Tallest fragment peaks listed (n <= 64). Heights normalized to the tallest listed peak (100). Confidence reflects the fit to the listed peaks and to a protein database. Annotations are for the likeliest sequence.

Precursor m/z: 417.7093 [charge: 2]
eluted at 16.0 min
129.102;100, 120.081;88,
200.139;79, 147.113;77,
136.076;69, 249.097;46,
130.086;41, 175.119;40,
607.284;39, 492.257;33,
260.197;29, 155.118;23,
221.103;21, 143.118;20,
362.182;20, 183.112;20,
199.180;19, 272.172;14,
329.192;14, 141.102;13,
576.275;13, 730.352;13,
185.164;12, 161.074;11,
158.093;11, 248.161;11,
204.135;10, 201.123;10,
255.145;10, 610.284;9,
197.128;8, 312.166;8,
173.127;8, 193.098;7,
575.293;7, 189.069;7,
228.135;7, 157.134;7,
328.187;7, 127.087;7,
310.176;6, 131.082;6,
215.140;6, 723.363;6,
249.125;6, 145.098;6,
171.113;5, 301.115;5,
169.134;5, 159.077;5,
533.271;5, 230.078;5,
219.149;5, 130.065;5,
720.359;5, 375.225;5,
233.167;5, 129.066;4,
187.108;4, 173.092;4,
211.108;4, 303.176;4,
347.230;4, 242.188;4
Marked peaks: {"y1+": 175.119, "y2+": 272.172, "y3+": 329.192, "y4+": 492.257, "y5+": 607.284, "b2+": 228.135, "y1-NH3+": 158.093, "y2-NH3+": 255.145, "y3-NH3+": 312.166, "b2-NH3+": 211.108, "a2+": 200.139, "imm. Y": 136.076}
ID: NIDYGPR
Confidence: 99%
Modifications: none | Chemical formula: C36H55N11O12 | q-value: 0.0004

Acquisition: Proteins were proteolysed with trypsin. The measurements used Q Exactive HF as the mass spectrometer and HCD for fragmentation.